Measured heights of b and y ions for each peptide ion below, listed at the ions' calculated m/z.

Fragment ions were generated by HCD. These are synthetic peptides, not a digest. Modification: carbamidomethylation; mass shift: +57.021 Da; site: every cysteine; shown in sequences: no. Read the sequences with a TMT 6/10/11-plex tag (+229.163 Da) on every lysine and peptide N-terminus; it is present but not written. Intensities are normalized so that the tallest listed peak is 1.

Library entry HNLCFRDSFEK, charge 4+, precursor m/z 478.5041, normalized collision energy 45
367.229 = 1.00 [b1]
376.276 = 0.81 [y1]
481.272 = 0.46 [b2]
241.140 = 0.37 [b2++]
505.318 = 0.35 [y2]
184.118 = 0.30 [b1++]
297.682 = 0.12 [b3++]
652.387 = 0.12 [y3]
586.795 = 0.11 [b7++]
594.356 = 0.09 [b3]
854.446 = 0.08 [y5]
579.311 = 0.07 [y7++]
659.327 = 0.07 [y8++]
739.419 = 0.07 [y4]
754.387 = 0.05 [b4]
505.777 = 0.03 [y6++]
529.282 = 0.03 [b6++]
630.311 = 0.03 [b8++]
901.455 = 0.02 [b5]

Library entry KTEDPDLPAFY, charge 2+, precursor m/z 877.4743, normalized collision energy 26
713.403 = 1.00 [b9++]
629.358 = 0.70 [b7++]
572.816 = 0.66 [b6++]
786.937 = 0.58 [b10++]
497.239 = 0.48 [y4]
1257.709 = 0.46 [b7]
932.545 = 0.44 [b4]
677.885 = 0.26 [b8++]
1144.625 = 0.26 [b6]
329.150 = 0.17 [y2]
822.403 = 0.14 [y7]
610.324 = 0.09 [y5]
1425.799 = 0.04 [b9]
587.428 = 0.03 [b1]
817.518 = 0.03 [b3]
182.081 = 0.01 [y1]
400.187 = 0.01 [y3]
515.303 = 0.01 [b5++]

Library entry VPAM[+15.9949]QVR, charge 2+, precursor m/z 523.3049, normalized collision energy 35
329.239 = 1.00 [b1]
175.119 = 0.46 [y1]
717.371 = 0.28 [y6]
772.422 = 0.24 [b5]
497.328 = 0.19 [b3]
644.364 = 0.07 [b4]
274.187 = 0.04 [y2]
402.246 = 0.04 [y3]
359.189 = 0.03 [y6++]
426.291 = 0.03 [b2]
871.491 = 0.03 [b6]

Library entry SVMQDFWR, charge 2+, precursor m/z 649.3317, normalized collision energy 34
790.397 = 1.00 [b5]
508.267 = 0.89 [y3]
175.119 = 0.34 [y1]
937.465 = 0.34 [b6]
317.202 = 0.17 [b1]
416.271 = 0.16 [b2]
547.311 = 0.16 [b3]
675.370 = 0.10 [b4]
882.393 = 0.10 [y6]
981.461 = 0.10 [y7]
1123.544 = 0.08 [b7]
361.198 = 0.05 [y2]
751.352 = 0.05 [y5]
623.294 = 0.03 [y4]

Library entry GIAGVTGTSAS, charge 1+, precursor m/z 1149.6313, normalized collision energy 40
528.334 = 1.00 [b4]
287.192 = 0.87 [b1]
400.276 = 0.66 [b2]
471.313 = 0.59 [b3]
627.403 = 0.21 [b5]
728.450 = 0.08 [b6]
785.472 = 0.06 [b7]
886.520 = 0.02 [b8]

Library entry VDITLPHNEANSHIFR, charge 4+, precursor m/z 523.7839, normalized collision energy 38
444.266 = 1.00 [b2]
658.397 = 0.91 [b4]
557.350 = 0.64 [b3]
435.271 = 0.61 [y3]
322.187 = 0.39 [y2]
612.797 = 0.34 [y10++]
771.481 = 0.32 [b5]
175.119 = 0.28 [y1]
408.867 = 0.27 [y10+++]
441.218 = 0.23 [y11+++]
286.669 = 0.22 [y4++]
1087.528 = 0.22 [y9]
572.330 = 0.18 [y4]
660.361 = 0.15 [b10++]
844.442 = 0.15 [y7]
661.323 = 0.14 [y11++]
329.239 = 0.13 [b1]
624.843 = 0.13 [b9++]
973.485 = 0.11 [y8]
503.300 = 0.09 [b7++]
773.405 = 0.09 [y6]
330.185 = 0.08 [y5++]
560.322 = 0.08 [b8++]
422.725 = 0.06 [y7++]
717.383 = 0.05 [b11++]
760.899 = 0.04 [b12++]
487.246 = 0.03 [y8++]
387.206 = 0.02 [y6++]
1224.587 = 0.02 [y10]

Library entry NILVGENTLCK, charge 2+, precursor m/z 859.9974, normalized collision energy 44
344.213 = 1.00 [b1]
457.297 = 0.57 [b2]
570.381 = 0.37 [b3]
536.306 = 0.18 [y2]
376.276 = 0.16 [y1]
669.450 = 0.09 [b4]
649.390 = 0.06 [y3]
726.471 = 0.04 [b5]
1050.545 = 0.04 [y7]
750.438 = 0.03 [y4]
855.514 = 0.03 [b6]
864.481 = 0.03 [y5]
969.557 = 0.02 [b7]
1149.614 = 0.02 [y8]

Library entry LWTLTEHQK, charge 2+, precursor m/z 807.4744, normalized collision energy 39
343.254 = 1.00 [b1]
376.276 = 0.70 [y1]
504.334 = 0.66 [y2]
641.393 = 0.65 [y3]
529.334 = 0.50 [b2]
630.381 = 0.41 [b3]
973.556 = 0.39 [b6]
871.484 = 0.32 [y5]
844.513 = 0.28 [b5]
743.465 = 0.27 [b4]
1271.695 = 0.27 [y8]
1085.615 = 0.21 [y7]
984.568 = 0.19 [y6]
1110.615 = 0.14 [b7]
1238.673 = 0.12 [b8]

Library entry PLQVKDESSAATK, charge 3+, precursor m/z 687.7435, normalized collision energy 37
376.276 = 1.00 [y1]
570.363 = 0.73 [b6++]
922.504 = 0.40 [y7]
793.462 = 0.34 [y6]
477.323 = 0.33 [y2]
568.366 = 0.32 [b3]
634.884 = 0.32 [b7++]
440.307 = 0.26 [b2]
721.916 = 0.25 [b9++]
747.432 = 0.25 [y10++]
757.435 = 0.25 [b10++]
548.361 = 0.24 [y3]
678.400 = 0.22 [b8++]
706.430 = 0.22 [y5]
811.462 = 0.21 [y11++]
1037.531 = 0.20 [y8]
619.398 = 0.17 [y4]
843.477 = 0.15 [b12++]
792.953 = 0.14 [b11++]
697.898 = 0.12 [y9++]
512.850 = 0.09 [b5++]
868.004 = 0.09 [y12++]
461.756 = 0.06 [y7++]

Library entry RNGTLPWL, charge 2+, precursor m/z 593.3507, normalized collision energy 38
434.764 = 1.00 [b6++]
771.467 = 0.47 [b5]
415.234 = 0.37 [y3]
386.237 = 0.36 [b5++]
527.803 = 0.29 [b7++]
318.181 = 0.27 [y2]
658.383 = 0.22 [b4]
329.695 = 0.18 [b4++]
132.102 = 0.06 [y1]
500.314 = 0.02 [b2]
557.336 = 0.02 [b3]
1054.599 = 0.02 [b7]

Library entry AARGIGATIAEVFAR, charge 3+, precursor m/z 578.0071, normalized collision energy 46
175.119 = 1.00 [y1]
620.864 = 0.83 [b11++]
556.343 = 0.67 [b10++]
520.824 = 0.52 [b9++]
692.373 = 0.52 [y6]
464.282 = 0.48 [b8++]
492.293 = 0.45 [y4]
264.676 = 0.19 [b3++]
393.224 = 0.18 [y3]
372.244 = 0.17 [b2]
805.457 = 0.15 [y7]
246.156 = 0.14 [y2]
301.207 = 0.14 [b1]
1034.563 = 0.13 [y10]
670.398 = 0.09 [b12++]
906.504 = 0.09 [y8]
413.758 = 0.08 [b7++]
927.557 = 0.08 [b8]
378.240 = 0.07 [b6++]
1204.668 = 0.07 [y12]
293.187 = 0.06 [b4++]
1240.721 = 0.06 [b11]
779.451 = 0.04 [b14++]
977.541 = 0.04 [y9]
528.346 = 0.03 [b3]
716.407 = 0.03 [y14++]
755.473 = 0.03 [b6]
1111.678 = 0.03 [b10]
585.367 = 0.02 [b4]
826.510 = 0.02 [b7]
1040.641 = 0.02 [b9]
1147.647 = 0.02 [y11]
349.729 = 0.01 [b5++]
743.933 = 0.01 [b13++]

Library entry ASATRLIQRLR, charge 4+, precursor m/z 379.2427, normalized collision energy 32
388.239 = 1.00 [b2]
175.119 = 0.76 [y1]
358.716 = 0.76 [b5++]
399.769 = 0.72 [y6++]
459.276 = 0.69 [b3]
607.378 = 0.58 [y10++]
301.207 = 0.45 [b1]
409.589 = 0.43 [b9+++]
415.258 = 0.37 [b6++]
471.800 = 0.35 [b7++]
343.227 = 0.32 [y5++]
288.203 = 0.30 [y2]
405.254 = 0.26 [y10+++]
535.830 = 0.21 [b8++]
560.324 = 0.15 [b4]
447.284 = 0.11 [b10+++]
563.862 = 0.09 [y9++]
286.685 = 0.08 [y4++]
528.343 = 0.06 [y8++]
318.882 = 0.05 [y7+++]
444.304 = 0.04 [y3]
572.363 = 0.04 [y4]
670.422 = 0.04 [b10++]
222.656 = 0.03 [y3++]
352.565 = 0.03 [y8+++]
798.531 = 0.03 [y6]

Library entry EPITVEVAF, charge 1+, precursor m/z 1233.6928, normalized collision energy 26
997.577 = 1.00 [b7]
1068.614 = 0.78 [b8]
898.508 = 0.76 [b6]
769.466 = 0.43 [b5]
359.213 = 0.24 [b1]
670.397 = 0.21 [b4]
569.350 = 0.19 [b3]
875.487 = 0.18 [y8]
456.266 = 0.02 [b2]